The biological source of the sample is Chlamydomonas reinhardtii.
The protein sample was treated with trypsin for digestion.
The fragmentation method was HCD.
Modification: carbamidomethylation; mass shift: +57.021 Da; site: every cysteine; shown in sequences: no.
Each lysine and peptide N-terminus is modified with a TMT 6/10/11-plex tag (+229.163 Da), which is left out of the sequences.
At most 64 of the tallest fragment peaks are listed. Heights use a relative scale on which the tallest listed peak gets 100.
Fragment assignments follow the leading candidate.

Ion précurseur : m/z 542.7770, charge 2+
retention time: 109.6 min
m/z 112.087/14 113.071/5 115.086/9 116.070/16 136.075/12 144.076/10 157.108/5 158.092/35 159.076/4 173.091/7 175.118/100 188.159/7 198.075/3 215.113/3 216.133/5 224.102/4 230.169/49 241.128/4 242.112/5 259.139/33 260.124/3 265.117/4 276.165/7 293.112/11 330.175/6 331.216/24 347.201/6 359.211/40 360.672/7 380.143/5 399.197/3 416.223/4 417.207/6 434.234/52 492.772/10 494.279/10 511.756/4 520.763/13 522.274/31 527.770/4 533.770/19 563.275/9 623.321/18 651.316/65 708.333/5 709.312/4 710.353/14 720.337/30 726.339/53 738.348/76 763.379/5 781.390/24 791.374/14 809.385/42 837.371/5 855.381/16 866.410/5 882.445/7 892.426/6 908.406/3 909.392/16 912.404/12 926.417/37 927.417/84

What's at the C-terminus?
It is arginine (R).

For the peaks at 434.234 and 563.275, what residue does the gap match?
Observed difference: 129.041. Matching residue: glutamate (E). Residue mass: 129.043.

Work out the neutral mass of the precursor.
Using (m/z − 1.00728) × 2, the mass is 1083.539 Da.

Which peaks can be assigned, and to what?
175.118 is y1+ +R | 276.165 is y2+ +T | 347.201 is y3+ +A | 434.234 is y4+ +S | 563.275 is y5+ +E | 726.339 is y6+ +Y | 359.211 is b1+ +E | 522.274 is b2+ +Y | 651.316 is b3+ +E | 738.348 is b4+ +S | 809.385 is b5+ +A | 157.108 is y1-H2O+ | 158.092 is y1-NH3+ | 259.139 is y2-NH3+ | 330.175 is y3-NH3+ | 416.223 is y4-H2O+ | 417.207 is y4-NH3+ | 708.333 is y6-H2O+ | 709.312 is y6-NH3+ | 720.337 is b4-H2O+ | 791.374 is b5-H2O+ | 892.426 is b6-H2O+ | 331.216 is a1+ | 494.279 is a2+ | 623.321 is a3+ | 710.353 is a4+ | 781.390 is a5+ | 533.770 is precursor-H2O++ | 159.076 is int SA | 173.091 is int AT | 242.112 is int SAT-H2O | 260.124 is int SAT | 265.117 is int YE-CO | 293.112 is int YE | 380.143 is int YES | 112.087 is immonium R-NH3 | 136.075 is immonium Y | 230.169 is cleaved tag

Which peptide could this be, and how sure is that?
{"EYESATR": 0.99}

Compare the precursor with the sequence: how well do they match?
The mass error is -0.5 ppm, as the calculated m/z is 542.7772.

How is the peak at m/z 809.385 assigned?
m/z 809.385 corresponds to b5+, i.e. the first 5 residues (EYESA), charge 1+.

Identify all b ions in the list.
b1, b2, b3, b4 and b5.

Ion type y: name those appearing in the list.
y1, y2, y3, y4, y5 and y6.